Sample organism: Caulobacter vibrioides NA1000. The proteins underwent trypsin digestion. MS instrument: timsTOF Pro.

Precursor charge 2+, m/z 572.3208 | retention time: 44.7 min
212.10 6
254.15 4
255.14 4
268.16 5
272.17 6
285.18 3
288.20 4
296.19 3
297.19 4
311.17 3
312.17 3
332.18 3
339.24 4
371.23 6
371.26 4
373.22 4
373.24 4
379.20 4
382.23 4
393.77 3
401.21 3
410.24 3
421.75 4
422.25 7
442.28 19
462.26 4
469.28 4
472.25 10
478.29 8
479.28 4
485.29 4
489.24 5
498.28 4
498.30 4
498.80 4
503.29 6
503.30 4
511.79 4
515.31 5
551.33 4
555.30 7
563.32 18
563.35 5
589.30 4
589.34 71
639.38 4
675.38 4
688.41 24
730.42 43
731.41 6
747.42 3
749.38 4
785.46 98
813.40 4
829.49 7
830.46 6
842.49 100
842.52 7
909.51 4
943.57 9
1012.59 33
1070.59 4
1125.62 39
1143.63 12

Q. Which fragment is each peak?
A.
842.49: y_8
785.46: y_7
589.34: y_5
1012.59: y_10
688.41: y_6
442.28: y_4
563.32: precursor-H2O^2+
1143.63: precursor
478.29: y_9^2+
555.30: b_6
371.23: y_3
272.17: y_2
255.14: y_2-NH3
498.28: y_10-NH3^2+
421.75: y_8^2+
254.15: internal-GPV

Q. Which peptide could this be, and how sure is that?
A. MGIGPVFAVPR (confidence 0.99)